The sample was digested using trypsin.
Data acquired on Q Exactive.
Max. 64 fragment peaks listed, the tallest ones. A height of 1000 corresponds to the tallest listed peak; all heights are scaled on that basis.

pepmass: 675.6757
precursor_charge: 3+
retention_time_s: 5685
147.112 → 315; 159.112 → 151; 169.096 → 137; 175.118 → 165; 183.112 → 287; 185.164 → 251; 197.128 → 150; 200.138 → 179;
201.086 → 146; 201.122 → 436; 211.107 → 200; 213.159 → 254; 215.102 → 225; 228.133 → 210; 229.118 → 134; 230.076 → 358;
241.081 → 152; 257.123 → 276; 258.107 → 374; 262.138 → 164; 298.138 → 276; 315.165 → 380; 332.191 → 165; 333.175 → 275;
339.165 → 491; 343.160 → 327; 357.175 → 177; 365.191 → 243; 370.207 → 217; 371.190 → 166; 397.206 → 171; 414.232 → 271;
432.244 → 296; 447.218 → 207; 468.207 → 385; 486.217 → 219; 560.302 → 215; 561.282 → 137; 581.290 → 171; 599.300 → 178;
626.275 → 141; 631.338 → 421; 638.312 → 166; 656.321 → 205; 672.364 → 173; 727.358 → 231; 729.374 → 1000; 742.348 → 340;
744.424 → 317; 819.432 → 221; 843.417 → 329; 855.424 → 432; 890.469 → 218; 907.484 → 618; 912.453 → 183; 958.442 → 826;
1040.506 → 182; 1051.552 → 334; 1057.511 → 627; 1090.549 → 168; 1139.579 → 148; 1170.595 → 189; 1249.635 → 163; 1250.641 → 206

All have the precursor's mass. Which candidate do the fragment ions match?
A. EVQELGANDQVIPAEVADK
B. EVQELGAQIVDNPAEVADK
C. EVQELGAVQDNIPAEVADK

Answer: B

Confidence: 0.99
What each peak is: 147.11 = y1, 169.10 = int(PA), 185.16 = int(IV-CO), 200.14 = int(VQ-CO), 201.09 = int(AE), 201.12 = a2, 211.11 = b2-H2O, 213.16 = int(IV), 215.10 = int(VD), 228.13 = int(VQ), 229.12 = b2, 230.08 = int(DN), 257.12 = int(GAQ), 258.11 = int(QE), 262.14 = y2, 298.14 = int(PAE), 315.17 = y3-H2O, 333.18 = y3, 339.17 = b3-H2O, 357.18 = b3, 365.19 = y7²⁺, 370.21 = int(LGAQ), 371.19 = int(QEL), 397.21 = int(PAEV), 414.23 = y4-H2O, 432.24 = y4, 468.21 = b4-H2O, 486.22 = b4, 561.28 = y5, 581.29 = b5-H2O, 599.30 = b5, 638.31 = b6-H2O, 656.32 = b6, 727.36 = b7, 729.37 = y7, 843.42 = y8, 855.42 = b8, 958.44 = y9, 1057.51 = y10, 1170.60 = y11